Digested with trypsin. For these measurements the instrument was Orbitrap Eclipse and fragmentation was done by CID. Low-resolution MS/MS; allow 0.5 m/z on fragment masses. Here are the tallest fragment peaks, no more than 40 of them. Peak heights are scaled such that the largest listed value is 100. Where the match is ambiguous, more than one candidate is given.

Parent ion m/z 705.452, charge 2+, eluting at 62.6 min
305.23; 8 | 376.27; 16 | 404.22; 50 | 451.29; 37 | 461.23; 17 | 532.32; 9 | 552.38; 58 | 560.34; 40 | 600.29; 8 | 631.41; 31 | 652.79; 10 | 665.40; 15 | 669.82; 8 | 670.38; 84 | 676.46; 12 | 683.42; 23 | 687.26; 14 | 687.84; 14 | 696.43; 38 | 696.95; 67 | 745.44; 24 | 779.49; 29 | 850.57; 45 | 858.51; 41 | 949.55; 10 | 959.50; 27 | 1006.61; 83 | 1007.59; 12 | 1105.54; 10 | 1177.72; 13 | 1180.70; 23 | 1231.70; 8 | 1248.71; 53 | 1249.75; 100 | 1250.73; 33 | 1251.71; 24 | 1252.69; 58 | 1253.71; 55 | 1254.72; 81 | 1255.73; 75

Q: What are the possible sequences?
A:
#1 [TMTpro]-VGVANITK[TMTpro] - very strong, 99%

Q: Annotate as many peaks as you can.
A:
- 451.29: y1
- 552.38: y2
- 665.40: y3
- 779.49: y4
- 850.57: y5
- 949.55: y6
- 1006.61: y7
- 404.22: b1
- 461.23: b2
- 560.34: b3
- 631.41: b4
- 745.44: b5
- 858.51: b6
- 959.50: b7
- 376.27: a1
- 532.32: a3
- 696.43: parent-H2O++
- 1007.59: y7 isotope

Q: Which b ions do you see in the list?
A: b1, b2, b3, b4, b5, b6 and b7.

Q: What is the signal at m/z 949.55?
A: The identity of the m/z 949.55 peak is y6: the last 6 residues (VANITK), charge 1+.